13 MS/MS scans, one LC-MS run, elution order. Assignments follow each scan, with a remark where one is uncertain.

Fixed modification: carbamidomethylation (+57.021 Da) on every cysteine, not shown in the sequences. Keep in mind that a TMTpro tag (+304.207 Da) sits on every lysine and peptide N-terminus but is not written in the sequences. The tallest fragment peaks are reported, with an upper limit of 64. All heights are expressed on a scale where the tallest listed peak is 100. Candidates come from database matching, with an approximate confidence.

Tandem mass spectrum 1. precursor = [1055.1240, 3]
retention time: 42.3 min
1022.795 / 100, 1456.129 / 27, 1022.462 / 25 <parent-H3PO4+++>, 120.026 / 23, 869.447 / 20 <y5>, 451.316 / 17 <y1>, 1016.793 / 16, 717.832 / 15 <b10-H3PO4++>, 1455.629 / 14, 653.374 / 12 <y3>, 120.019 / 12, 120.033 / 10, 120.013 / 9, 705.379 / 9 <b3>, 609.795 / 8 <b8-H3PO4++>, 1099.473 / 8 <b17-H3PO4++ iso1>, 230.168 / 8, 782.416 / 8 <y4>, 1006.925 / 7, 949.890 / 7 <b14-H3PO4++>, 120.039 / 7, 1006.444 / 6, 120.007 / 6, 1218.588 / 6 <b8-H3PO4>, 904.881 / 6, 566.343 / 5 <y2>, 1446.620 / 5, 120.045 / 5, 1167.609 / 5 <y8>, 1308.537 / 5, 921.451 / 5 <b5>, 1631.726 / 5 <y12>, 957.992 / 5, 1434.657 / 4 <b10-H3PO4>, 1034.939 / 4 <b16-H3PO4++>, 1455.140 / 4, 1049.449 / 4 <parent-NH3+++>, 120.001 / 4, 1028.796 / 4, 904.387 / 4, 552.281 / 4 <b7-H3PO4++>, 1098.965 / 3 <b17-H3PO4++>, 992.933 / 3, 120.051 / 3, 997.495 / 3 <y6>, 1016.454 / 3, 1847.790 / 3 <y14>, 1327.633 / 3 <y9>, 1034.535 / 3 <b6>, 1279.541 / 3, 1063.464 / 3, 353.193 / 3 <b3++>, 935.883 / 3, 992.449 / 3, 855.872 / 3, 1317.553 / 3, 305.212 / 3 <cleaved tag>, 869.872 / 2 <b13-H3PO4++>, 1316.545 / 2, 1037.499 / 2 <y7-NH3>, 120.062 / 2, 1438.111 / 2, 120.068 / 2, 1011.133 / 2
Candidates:
#1 ERDSELS[+79.9663]DTDSGCCLGQSESDK (secure, 99%)
Modified residues: phosphorylation on S7 | Elemental formula: C109[13C]14H202N31[15N]4O55PS2 | Calculated mass: 3162.3616 Da | Precursor mass error: -3.6 ppm | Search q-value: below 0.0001 | Order not shown by the fragments: E1-D3, S4-E5, S7-D8, T9-D10, S11-C13, L15-G16

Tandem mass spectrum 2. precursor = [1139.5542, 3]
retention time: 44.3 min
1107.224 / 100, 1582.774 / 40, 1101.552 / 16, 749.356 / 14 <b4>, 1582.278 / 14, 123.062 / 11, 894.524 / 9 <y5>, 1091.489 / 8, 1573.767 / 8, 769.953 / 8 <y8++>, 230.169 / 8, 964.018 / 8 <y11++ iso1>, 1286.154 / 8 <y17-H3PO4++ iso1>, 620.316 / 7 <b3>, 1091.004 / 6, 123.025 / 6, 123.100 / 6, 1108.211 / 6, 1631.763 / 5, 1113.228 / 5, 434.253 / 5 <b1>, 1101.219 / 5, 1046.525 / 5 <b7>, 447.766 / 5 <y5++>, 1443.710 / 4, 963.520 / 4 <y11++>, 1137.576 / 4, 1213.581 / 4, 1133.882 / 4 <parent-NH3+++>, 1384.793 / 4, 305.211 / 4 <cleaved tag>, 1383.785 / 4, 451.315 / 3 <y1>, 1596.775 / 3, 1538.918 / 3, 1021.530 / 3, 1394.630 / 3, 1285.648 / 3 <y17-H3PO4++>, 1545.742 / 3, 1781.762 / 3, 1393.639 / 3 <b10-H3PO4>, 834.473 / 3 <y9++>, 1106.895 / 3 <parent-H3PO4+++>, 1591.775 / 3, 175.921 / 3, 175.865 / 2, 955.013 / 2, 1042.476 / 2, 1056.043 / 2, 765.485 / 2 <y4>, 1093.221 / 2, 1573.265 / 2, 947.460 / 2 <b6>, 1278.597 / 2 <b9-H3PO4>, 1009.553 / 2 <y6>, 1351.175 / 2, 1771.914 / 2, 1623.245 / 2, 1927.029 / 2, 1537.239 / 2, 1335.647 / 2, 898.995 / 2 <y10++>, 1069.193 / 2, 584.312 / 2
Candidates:
#1 EGEEPTVYS[+79.9663]DEEEPKDESARK (secure, 98%)
Modified residues: phosphorylation on S9 | Elemental formula: C124[13C]21H230N29[15N]6O56P | Calculated mass: 3415.6490 Da | Precursor mass error: -2.4 ppm | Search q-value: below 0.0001 | Order not shown by the fragments: G2-E3, P5-T6, Y8-D10, P14-K15, S18-R20

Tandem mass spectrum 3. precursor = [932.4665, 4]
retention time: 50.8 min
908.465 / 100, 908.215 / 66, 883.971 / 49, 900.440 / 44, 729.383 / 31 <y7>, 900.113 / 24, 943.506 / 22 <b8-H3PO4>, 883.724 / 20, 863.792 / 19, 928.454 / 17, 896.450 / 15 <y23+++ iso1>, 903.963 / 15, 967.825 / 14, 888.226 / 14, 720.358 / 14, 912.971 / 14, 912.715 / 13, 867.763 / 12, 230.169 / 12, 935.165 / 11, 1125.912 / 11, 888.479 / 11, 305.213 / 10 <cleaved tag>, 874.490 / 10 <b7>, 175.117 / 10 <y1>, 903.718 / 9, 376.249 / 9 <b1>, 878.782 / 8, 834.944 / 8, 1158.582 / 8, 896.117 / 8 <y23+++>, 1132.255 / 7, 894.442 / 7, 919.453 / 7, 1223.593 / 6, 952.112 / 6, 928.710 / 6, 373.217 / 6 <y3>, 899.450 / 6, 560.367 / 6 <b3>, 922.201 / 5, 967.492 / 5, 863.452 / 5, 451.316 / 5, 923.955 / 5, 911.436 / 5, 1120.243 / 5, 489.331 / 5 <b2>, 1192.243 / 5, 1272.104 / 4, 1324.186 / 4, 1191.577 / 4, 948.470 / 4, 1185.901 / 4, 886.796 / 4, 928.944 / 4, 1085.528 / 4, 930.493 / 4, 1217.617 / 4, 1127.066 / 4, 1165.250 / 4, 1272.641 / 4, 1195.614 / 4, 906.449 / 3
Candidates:
#1 ALAAGADS[+79.9663]PKTEEARPSPAPGPGT[+79.9663]PTGTPTR (uncertain, 40%)
#2 ALAAGADS[+79.9663]PKTEEARPS[+79.9663]PAPGPGTPTGTPTR (outside chance, 35%)
#3 ALAAGADS[+79.9663]PKT[+79.9663]EEARPSPAPGPGTPTGTPTR (outside chance, 5%)
#4 ALAAGADSPKTEEARPS[+79.9663]PAPGPGT[+79.9663]PTGTPTR (outside chance, 5%)

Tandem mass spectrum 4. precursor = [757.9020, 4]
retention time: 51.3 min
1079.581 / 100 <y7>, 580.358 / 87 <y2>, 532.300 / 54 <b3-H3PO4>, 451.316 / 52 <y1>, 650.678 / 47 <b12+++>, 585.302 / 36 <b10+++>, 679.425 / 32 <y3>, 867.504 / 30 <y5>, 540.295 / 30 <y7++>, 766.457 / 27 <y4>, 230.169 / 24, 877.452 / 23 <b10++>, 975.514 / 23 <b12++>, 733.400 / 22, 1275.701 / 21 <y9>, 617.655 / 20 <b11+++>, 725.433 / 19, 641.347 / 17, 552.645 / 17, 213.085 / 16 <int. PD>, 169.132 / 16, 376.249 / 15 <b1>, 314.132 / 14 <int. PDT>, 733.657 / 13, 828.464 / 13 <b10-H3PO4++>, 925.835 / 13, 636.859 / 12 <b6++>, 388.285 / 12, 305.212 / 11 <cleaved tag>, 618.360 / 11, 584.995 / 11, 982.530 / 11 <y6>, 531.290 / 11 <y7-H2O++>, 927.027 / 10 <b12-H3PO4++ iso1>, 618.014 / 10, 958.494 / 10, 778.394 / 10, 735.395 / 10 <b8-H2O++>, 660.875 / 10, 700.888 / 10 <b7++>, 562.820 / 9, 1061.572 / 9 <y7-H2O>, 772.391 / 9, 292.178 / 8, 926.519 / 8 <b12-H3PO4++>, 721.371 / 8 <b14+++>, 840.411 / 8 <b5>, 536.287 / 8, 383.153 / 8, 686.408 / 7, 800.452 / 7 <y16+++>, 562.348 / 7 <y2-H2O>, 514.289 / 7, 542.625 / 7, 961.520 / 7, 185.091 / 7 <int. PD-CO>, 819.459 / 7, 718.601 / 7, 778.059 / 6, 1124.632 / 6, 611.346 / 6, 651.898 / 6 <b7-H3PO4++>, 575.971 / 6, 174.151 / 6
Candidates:
#1 ASS[+79.9663]PIKQSHEPVPDTSVEK (probable, 85%)
#2 AS[+79.9663]SPIKQSHEPVPDTSVEK (outside chance, 15%)
Modified residues: phosphorylation on S3 | Elemental formula: C111[13C]21H218N27[15N]6O44P | Calculated mass: 3027.6100 Da | Precursor mass error: -10.2 ppm | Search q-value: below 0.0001 | Order not shown by the fragments: S2-S3, P4-I5, S8-E10

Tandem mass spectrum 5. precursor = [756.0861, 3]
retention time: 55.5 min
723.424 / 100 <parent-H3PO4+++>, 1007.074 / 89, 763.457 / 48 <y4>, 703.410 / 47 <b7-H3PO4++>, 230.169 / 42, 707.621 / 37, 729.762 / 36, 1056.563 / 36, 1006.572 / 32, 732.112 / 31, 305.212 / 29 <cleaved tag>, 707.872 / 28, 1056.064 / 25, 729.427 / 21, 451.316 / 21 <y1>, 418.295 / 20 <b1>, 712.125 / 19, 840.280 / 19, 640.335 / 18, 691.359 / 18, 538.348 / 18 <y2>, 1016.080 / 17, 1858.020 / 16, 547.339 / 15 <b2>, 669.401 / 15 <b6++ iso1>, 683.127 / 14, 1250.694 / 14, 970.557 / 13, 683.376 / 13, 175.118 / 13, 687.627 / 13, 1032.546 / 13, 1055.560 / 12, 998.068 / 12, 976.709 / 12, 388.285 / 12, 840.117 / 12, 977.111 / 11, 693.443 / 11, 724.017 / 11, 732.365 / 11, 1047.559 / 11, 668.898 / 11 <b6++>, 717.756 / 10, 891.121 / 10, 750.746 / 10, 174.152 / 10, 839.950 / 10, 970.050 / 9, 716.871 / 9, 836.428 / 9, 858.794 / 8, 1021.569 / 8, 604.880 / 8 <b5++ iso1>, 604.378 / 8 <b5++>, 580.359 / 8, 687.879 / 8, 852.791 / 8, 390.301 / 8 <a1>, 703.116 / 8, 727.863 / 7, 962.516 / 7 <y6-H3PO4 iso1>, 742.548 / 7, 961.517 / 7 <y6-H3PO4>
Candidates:
#1 IEVKEES[+79.9663]PQSK (secure, 99%)
Modified residues: phosphorylation on S7 | Elemental formula: C78[13C]21H168N17[15N]6O33P | Calculated mass: 2265.2439 Da | Precursor mass error: -3.3 ppm | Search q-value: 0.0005 | Order not shown by the fragments: V3-E5, P8-Q9

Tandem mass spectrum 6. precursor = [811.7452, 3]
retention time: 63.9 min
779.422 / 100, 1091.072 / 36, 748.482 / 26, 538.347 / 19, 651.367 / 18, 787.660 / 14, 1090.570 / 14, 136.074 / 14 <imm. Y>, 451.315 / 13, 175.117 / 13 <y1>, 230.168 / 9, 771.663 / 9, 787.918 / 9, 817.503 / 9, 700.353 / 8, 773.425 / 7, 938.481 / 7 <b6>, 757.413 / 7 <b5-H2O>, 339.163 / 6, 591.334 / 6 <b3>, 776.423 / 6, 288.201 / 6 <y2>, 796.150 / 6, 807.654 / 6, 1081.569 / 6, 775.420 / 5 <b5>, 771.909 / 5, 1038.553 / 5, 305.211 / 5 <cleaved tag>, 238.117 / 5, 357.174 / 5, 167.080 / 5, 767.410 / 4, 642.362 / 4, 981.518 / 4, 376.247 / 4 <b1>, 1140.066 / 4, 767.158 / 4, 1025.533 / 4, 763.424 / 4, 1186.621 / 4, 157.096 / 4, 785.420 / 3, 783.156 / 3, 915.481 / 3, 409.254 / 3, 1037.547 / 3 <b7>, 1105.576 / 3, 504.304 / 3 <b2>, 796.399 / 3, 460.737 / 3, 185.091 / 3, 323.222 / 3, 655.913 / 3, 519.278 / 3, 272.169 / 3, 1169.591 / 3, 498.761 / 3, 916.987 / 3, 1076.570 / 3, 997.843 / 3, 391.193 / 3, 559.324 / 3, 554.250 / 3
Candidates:
#1 AQSPSYVISTGVS[+79.9663]PSRGSLR (outside chance, 35%)
#2 AQSPSYVISTGVSPSRGS[+79.9663]LR (outside chance, 25%)
#3 AQSPSYVISTGVSPS[+79.9663]RGSLR (outside chance, 20%)
#4 AQSPSYVIS[+79.9663]TGVSPSRGSLR (outside chance, 5%)

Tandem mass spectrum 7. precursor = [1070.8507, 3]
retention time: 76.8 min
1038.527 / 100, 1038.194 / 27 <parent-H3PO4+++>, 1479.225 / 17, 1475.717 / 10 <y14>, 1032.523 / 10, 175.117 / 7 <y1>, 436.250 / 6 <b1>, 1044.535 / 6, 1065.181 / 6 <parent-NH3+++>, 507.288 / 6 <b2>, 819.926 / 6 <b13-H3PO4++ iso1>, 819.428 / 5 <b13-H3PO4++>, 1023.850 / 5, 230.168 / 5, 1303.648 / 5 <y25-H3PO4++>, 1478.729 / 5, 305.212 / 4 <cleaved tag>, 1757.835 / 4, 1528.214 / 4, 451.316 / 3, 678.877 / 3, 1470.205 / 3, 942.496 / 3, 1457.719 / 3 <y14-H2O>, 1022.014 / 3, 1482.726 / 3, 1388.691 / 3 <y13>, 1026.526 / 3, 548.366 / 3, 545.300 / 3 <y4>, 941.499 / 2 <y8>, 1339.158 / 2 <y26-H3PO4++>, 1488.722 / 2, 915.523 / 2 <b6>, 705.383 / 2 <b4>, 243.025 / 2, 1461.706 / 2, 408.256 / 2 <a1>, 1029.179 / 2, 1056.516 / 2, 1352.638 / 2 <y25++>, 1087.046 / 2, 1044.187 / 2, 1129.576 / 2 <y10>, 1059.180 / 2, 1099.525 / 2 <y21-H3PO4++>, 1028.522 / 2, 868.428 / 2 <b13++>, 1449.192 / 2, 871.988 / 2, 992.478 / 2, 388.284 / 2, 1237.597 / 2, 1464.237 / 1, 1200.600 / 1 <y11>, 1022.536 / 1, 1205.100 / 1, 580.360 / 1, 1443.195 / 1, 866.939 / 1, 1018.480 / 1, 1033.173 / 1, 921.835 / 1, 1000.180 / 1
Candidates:
#1 MAPTPIPTRS[+79.9663]PSDSSTASTPVAEQIER (uncertain, 45%)
#2 MAPTPIPTRSPS[+79.9663]DSSTASTPVAEQIER (uncertain, 40%)
#3 MAPTPIPT[+79.9663]RSPSDSSTASTPVAEQIER (outside chance, 5%)

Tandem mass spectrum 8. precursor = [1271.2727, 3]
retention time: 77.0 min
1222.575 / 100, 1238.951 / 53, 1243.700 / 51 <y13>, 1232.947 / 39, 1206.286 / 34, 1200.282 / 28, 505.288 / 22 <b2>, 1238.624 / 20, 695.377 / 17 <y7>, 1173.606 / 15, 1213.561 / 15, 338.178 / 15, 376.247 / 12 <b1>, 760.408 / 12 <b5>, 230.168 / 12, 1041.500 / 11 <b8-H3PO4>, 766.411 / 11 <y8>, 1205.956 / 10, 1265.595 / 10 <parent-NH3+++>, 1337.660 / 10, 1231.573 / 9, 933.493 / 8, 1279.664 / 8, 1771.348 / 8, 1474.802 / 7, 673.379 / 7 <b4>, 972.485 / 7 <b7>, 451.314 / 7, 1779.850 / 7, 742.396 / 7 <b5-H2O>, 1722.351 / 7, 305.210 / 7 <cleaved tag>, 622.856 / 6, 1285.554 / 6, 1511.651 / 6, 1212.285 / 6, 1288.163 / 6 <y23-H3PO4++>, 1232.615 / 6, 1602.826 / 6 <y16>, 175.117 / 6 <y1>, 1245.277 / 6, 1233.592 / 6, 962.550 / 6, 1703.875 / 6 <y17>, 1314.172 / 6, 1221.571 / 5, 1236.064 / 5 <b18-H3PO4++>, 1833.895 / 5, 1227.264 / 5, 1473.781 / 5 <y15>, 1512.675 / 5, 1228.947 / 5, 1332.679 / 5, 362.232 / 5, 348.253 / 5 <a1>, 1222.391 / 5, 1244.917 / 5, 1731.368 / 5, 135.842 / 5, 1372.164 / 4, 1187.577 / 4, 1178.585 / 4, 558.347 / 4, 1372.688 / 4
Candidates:
#1 AEPASPDS[+79.9663]PKGS[+79.9663]SETETEPPVALAPGPAPTR (uncertain, 45%)
#2 AEPASPDS[+79.9663]PKGSS[+79.9663]ETETEPPVALAPGPAPTR (uncertain, 40%)

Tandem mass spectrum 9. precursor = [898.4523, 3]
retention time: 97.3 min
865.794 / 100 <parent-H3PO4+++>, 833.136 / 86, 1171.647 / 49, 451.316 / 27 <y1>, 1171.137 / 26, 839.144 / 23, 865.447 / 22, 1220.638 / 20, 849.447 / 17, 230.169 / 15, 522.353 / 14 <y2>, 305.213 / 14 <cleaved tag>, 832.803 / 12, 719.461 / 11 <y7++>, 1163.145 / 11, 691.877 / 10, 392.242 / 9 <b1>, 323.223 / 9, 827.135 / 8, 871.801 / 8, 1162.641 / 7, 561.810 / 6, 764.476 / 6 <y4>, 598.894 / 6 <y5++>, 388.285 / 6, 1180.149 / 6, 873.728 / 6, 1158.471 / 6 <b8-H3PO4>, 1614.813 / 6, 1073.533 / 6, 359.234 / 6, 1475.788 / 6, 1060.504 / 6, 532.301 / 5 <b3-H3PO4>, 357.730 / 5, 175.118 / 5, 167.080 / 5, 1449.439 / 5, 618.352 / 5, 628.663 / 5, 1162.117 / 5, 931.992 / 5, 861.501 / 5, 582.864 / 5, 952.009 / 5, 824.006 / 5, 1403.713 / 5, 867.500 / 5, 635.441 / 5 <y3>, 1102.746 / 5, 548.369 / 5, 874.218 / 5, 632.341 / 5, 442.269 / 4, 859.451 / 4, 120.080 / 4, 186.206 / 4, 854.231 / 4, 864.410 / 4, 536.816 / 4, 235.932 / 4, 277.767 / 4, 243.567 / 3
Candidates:
#1 SAS[+79.9663]WGS[+79.9663]TDQLKEIAK (favoured, 70%)
#2 SAS[+79.9663]WGST[+79.9663]DQLKEIAK (outside chance, 25%)

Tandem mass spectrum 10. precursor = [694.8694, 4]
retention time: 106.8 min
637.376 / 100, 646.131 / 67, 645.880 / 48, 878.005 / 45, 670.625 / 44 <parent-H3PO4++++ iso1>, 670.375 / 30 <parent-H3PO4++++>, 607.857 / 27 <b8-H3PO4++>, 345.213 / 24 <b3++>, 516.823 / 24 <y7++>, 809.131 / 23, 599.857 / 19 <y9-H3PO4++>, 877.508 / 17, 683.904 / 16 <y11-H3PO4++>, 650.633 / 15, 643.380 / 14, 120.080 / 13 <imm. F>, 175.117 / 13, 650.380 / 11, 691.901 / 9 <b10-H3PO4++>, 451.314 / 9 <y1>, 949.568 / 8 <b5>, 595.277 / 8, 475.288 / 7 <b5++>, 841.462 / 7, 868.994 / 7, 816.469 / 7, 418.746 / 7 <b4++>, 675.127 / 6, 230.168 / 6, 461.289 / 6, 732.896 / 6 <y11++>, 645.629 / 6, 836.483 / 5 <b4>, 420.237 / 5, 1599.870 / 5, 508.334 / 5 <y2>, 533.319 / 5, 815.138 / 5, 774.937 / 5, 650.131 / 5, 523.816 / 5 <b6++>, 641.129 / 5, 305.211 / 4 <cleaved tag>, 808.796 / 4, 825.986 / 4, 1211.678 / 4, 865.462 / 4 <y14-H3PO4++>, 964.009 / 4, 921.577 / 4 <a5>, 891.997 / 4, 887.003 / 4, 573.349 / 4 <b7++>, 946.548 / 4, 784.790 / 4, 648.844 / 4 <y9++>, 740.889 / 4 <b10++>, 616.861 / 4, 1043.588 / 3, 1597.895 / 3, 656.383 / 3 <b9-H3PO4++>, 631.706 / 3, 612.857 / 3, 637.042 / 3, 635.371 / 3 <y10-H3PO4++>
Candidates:
#1 RIDFIPVS[+79.9663]PAPS[+79.9663]PTRGIGK (probable, 95%)
Modified residues: phosphorylation on S8 and phosphorylation on S12 | Elemental formula: C107[13C]14H202N28[15N]4O37P2 | Calculated mass: 2775.4735 Da | Precursor mass error: -9.0 ppm | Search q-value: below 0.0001 | Order not shown by the fragments: R1-D3, P9-A10, P11-S12, P13-I17

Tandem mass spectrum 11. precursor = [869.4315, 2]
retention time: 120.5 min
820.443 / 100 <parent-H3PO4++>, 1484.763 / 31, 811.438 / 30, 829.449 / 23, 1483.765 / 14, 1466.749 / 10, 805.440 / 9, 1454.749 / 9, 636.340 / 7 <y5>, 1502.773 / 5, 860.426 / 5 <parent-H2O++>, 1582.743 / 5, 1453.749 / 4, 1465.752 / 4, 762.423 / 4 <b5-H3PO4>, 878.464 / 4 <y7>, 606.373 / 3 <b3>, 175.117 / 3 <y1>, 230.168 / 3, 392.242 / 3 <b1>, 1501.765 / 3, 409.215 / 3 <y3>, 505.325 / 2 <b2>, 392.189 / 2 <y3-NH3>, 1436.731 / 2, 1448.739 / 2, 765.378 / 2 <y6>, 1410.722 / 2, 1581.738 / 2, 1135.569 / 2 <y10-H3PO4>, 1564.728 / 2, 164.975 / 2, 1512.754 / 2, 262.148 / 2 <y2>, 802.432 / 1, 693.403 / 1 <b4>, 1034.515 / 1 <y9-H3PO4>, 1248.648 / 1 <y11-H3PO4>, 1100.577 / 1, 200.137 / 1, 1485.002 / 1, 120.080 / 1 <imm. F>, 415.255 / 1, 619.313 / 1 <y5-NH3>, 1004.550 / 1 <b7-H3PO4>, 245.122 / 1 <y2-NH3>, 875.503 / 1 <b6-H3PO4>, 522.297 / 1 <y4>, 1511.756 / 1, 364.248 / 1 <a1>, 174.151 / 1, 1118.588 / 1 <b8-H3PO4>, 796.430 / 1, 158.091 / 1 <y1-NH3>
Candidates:
#1 SLTSS[+79.9663]LENIFSR (probable, 95%)
Modified residues: phosphorylation on S5 | Elemental formula: C66[13C]7H122N17[15N]2O27P | Calculated mass: 1736.8671 Da | Precursor mass error: -10.7 ppm | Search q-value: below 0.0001 | Order not shown by the fragments: none

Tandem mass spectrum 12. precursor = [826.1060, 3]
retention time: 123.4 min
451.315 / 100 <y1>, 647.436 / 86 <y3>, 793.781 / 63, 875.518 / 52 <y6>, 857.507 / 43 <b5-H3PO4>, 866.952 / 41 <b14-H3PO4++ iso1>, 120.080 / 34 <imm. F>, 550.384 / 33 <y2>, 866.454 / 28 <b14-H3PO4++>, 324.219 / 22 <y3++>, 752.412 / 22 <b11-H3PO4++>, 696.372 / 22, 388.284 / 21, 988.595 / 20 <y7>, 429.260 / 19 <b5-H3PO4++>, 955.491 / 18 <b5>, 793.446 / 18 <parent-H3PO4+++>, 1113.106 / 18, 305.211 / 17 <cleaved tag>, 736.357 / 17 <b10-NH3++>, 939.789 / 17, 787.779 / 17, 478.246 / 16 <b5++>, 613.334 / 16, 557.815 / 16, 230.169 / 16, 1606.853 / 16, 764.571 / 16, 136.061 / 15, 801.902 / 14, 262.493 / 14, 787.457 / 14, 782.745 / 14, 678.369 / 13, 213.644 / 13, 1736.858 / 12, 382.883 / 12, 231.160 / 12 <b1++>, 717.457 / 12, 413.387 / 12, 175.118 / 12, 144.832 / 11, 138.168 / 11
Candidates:
#1 RLS[+79.9663]VDGPMTFLGGNPVK (probable, 90%)
Modified residues: phosphorylation on S3 | Elemental formula: C95[13C]14H181N24[15N]4O32PS | Calculated mass: 2475.3206 Da | Precursor mass error: -9.9 ppm | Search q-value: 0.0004 | Order not shown by the fragments: L2-D5, G6-F10, G12-N14

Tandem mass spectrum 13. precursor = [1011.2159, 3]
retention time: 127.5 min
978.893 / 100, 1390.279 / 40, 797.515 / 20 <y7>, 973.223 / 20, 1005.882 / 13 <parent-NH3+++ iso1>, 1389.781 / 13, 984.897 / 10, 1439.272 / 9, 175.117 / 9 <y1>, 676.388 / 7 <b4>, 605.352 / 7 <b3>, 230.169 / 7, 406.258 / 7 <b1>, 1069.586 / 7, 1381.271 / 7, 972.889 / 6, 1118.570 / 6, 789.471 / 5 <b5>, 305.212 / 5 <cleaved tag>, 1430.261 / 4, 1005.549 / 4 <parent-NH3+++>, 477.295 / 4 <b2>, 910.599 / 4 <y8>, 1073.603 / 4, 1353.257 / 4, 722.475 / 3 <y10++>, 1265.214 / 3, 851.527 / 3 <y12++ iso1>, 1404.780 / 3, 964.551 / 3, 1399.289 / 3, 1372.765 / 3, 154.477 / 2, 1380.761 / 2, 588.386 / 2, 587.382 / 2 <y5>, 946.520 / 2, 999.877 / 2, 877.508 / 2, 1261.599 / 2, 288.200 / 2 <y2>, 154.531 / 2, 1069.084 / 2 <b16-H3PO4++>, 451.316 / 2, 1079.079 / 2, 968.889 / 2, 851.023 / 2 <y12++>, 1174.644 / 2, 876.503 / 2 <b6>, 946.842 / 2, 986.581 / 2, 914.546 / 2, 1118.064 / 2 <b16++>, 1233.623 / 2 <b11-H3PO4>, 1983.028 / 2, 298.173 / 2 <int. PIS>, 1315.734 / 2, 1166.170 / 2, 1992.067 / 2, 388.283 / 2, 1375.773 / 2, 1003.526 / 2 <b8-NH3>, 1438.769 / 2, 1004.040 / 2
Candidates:
#1 TAQALSSGSGS[+79.9663]QETKIPISLVLR (uncertain, 40%)
#2 TAQALSSGS[+79.9663]GSQETKIPISLVLR (outside chance, 35%)
#3 TAQALSS[+79.9663]GSGSQETKIPISLVLR (outside chance, 20%)

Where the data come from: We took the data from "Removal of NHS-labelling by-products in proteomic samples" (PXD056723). The study covers Homo sapiens and Bos taurus. Sample details: strain: Expi293; material: cell line tryptic peptides; treatment: pooled quench conditions; extract: phosphopeptide enriched (Zr IMAC); pooled channels: Tris, hydroxylamine, methylamine quench. Protein digestion was performed with trypsin. Fragmentation was carried out by HCD, with Orbitrap Ascend as the instrument.